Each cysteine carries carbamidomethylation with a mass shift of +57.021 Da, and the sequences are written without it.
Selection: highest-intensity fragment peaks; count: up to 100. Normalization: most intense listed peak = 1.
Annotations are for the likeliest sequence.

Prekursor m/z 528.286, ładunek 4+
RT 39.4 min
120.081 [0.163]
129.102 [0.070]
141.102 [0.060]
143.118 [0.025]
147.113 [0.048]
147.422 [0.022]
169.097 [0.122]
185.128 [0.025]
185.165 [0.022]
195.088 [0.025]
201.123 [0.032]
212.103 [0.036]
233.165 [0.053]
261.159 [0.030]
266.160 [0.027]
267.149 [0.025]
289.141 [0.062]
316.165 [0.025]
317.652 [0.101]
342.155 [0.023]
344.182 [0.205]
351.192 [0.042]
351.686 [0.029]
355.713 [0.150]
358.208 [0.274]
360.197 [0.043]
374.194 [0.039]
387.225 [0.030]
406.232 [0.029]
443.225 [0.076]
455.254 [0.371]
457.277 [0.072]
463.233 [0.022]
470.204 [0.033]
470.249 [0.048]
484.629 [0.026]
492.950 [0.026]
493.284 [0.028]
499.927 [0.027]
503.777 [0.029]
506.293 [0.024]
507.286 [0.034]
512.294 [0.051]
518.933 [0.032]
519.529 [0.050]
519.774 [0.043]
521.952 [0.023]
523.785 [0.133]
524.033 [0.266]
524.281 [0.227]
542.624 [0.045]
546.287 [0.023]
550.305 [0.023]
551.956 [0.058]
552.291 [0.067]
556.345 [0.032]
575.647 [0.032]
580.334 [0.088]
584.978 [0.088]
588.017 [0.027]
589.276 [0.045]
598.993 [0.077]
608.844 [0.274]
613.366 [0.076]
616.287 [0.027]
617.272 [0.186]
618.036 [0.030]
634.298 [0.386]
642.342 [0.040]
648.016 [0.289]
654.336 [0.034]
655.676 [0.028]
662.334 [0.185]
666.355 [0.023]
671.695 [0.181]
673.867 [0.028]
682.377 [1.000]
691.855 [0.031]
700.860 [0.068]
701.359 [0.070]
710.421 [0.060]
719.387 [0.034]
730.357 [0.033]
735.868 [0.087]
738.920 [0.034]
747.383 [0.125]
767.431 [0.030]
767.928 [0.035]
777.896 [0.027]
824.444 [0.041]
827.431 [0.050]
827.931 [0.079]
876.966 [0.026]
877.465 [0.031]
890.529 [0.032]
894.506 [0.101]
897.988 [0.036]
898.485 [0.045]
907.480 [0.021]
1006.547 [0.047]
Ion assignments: 120.081 is F immonium, 129.102 is y1-H2O, 141.102 is a2, 147.113 is y1, 169.097 is b2, 195.088 is internal GH, 212.103 is internal PN, 261.159 is y2, 266.160 is internal HK, 316.165 is b3, 342.155 is internal FGH, 355.713 is y7²⁺, 358.208 is y3, 387.225 is y11³⁺, 406.232 is y12³⁺, 455.254 is y13³⁺, 457.277 is y4, 463.233 is b4, 470.249 is internal FGHK, 492.950 is y14³⁺, 493.284 is y14³⁺ M+1, 499.927 is b14³⁺, 518.933 is b15³⁺, 523.785 is parent-H2O⁴⁺, 524.033 is parent-NH3⁴⁺, 524.281 is parent-NH3⁴⁺ M+1, 551.956 is b16³⁺, 552.291 is b16³⁺ M+1, 556.345 is y5, 580.334 is y11²⁺, 584.978 is b17³⁺, 598.993 is y17³⁺, 608.844 is y12²⁺, 613.366 is y6, 616.287 is b6-H2O, 617.272 is b6-NH3, 634.298 is b6, 648.016 is y18³⁺, 671.695 is y19³⁺, 673.867 is y13-NH3²⁺, 682.377 is y13²⁺, 691.855 is b13-H2O²⁺, 700.860 is b13²⁺, 701.359 is b13²⁺ M+1, 710.421 is y7, 719.387 is a7, 730.357 is b7-NH3, 738.920 is y14²⁺, 747.383 is b7, 767.431 is y15²⁺, 767.928 is y15²⁺ M+1, 777.896 is b15²⁺, 824.444 is y16²⁺, 827.431 is b16²⁺, 827.931 is b16²⁺ M+1, 876.966 is b17²⁺, 877.465 is b17²⁺ M+1, 894.506 is y9, 897.988 is y17²⁺, 898.485 is y17²⁺ M+1
Sequence: PAFFNGIFGHKPSPGVVPNK
Confidence in the match: near certain
Modifications: none
Formula: C101H148N26O24
Matched intensity: 77%
Order not shown by the fragments: H10-K11, P12-S13

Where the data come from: Experimental condition: run type: standard. The method of fragmentation was HCD. Sample: chemically synthesised peptides.